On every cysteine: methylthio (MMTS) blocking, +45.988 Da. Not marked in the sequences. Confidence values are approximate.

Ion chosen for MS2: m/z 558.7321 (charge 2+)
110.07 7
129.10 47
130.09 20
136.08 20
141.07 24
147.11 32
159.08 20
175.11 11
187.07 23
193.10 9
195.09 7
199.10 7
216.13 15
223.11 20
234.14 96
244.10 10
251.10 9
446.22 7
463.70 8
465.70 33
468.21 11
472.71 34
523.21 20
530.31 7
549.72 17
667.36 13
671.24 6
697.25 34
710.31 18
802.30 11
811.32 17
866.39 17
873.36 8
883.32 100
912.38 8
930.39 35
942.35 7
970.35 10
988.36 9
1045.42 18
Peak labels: y1+ +K = 147.11; y2+ +S = 234.14; y4+ +PD[Cation:Na] = 468.21; y6+ +NQ = 710.31; y7+ +Y = 873.36; y8+ +G = 930.39; y8++ = 465.70; y9+ +D = 1045.42; y9++ = 523.21; b2+ +AD = 187.07; b8+ = 883.32; b9+ +S = 970.35; y1-H2O+ = 129.10; y1-NH3+ = 130.09; y2-H2O+ = 216.13; y8-H2O+ = 912.38; a2+ = 159.08; a9+ = 942.35; precursor-H2O++ = 549.72; imm Y = 136.08
Peptide candidates:
  ADGYNQPDSK + a sodium ion in place of a proton (+21.982 Da) (site open) (probable, 90%)
Neutral mass: 1115.450 Da

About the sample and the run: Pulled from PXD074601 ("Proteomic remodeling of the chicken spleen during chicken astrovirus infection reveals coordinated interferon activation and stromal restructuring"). The sample comes from Gallus gallus. The protease here was trypsin. Recorded on Q Exactive.